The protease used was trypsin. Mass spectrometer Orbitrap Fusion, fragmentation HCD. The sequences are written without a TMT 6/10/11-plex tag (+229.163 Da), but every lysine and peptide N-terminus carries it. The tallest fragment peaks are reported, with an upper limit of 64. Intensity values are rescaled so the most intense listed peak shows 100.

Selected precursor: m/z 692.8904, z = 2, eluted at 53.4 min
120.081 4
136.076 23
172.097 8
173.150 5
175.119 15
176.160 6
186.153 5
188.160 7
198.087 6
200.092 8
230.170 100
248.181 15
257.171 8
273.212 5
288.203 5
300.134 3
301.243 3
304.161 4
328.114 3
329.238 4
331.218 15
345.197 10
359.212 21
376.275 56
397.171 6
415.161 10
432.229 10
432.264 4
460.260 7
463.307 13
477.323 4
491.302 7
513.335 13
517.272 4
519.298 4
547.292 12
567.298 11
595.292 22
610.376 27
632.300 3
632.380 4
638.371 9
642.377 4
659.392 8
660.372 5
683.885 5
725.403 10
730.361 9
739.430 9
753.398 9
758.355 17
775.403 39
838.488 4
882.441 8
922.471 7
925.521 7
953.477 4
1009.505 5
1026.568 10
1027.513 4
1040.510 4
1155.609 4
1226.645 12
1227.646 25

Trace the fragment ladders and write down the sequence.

With m/z 692.8904 and charge 2+, the precursor has a neutral mass of 1383.766 Da.

y ions read from the C-terminal end; the starting point is water plus a proton (19.018):
y1 376.275: +357.257 = K(+229.16)
y2 463.307: +87.032 = S
y3 610.376: +147.069 = F
y4 725.403: +115.027 = D
y5 838.488: +113.085 = L/I
y6 925.521: +87.033 = S
y7 1026.568: +101.047 = T
Difference between MH+ and the last y ion: 358.21 = E with the terminal +229.16

The b-ion series, read from the N-terminus, with a start of 1.007 (one proton):
b1 359.212: +358.205 = E with the terminal +229.16
b2 460.260: +101.048 = T
b3 547.292: +87.032 = S
b4 660.372: +113.080 = L/I
b5 775.403: +115.031 = D
b6 922.471: +147.068 = F
b7 1009.505: +87.034 = S
From the end of the b ladder to the whole peptide (MH+, less water): 357.26 = K(+229.16)

The matching sequence is ETSLDFSK, which has a calculated mass of 1383.765 Da. The mass differences alone cannot distinguish L from I.

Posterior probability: 99%
Assigned peaks: {"120.08": "immonium F", "230.17": "intact tag", "331.22": "a1", "359.21": "b1", "376.28": "y1", "432.26": "a2", "460.26": "b2", "463.31": "y2", "519.30": "a3", "547.29": "b3", "610.38": "y3", "632.38": "a4", "660.37": "b4", "683.89": "prec-H2O^2", "725.40": "y4", "775.40": "b5", "838.49": "y5", "922.47": "b6", "925.52": "y6", "1009.51": "b7", "1026.57": "y7"}